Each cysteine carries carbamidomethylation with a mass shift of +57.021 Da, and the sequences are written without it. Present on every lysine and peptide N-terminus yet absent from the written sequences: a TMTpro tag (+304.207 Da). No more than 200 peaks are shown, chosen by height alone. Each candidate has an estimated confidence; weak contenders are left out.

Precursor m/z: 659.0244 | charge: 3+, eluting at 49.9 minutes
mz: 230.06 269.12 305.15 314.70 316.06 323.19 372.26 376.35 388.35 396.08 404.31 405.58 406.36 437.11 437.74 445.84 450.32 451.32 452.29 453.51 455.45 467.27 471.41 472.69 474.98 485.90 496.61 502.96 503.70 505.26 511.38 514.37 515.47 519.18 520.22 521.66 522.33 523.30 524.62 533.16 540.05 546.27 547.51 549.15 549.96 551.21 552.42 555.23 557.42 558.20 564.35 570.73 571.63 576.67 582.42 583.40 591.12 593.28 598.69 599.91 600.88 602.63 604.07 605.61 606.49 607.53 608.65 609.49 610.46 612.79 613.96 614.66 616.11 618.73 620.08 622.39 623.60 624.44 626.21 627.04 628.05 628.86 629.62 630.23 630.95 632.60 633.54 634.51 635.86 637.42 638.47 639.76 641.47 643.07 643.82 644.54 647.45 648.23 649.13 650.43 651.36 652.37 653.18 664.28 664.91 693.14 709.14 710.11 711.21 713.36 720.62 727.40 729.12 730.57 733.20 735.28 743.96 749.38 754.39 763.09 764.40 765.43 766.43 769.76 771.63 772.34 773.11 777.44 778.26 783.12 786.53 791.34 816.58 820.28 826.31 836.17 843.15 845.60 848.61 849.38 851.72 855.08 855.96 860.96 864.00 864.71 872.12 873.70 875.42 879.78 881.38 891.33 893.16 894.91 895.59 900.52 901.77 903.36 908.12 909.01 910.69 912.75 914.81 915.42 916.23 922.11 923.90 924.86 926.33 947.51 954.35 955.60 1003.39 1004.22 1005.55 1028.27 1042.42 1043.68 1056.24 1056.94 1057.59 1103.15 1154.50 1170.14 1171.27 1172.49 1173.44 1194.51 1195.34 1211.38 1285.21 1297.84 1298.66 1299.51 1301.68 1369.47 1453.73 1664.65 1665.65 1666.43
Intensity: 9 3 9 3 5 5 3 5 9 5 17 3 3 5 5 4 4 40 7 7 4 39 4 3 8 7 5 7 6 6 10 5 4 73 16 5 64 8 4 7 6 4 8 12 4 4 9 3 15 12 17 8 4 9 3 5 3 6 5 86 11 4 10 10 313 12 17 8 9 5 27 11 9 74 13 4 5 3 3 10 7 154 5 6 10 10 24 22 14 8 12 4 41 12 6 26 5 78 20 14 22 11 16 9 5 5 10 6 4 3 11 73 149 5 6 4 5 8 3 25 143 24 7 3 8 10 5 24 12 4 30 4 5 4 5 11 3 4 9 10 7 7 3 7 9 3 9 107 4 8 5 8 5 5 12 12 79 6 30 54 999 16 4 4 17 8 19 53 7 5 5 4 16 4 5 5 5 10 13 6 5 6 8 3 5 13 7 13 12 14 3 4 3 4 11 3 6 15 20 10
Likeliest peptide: VDEERYDIEAK (confidence 99%)
Calculated monoisotopic mass: 1974.0555 Da
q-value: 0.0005
Fragment matches:
mz,ion
451.32,y1
522.33,y2
651.36,y3
764.40,y4
599.91,y7^2
729.12,y9^2
786.53,y10^2
519.18,b2
648.23,b3
777.44,b4
467.27,b5^2
606.49,b7^2
727.40,b9^2
763.09,b10^2
452.29,y1 13C
520.22,b2 13C
523.30,y2 13C
649.13,b3 13C
652.37,y3 13C
765.43,y4 13C
778.26,b4 13C

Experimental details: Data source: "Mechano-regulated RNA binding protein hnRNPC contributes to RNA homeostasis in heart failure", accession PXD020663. This sample is of Homo sapiens origin. Cleavage enzyme: trypsin. Fragmentation was carried out by CID, with Orbitrap Fusion Lumos as the instrument. Fragment m/z values are accurate only to about 0.5.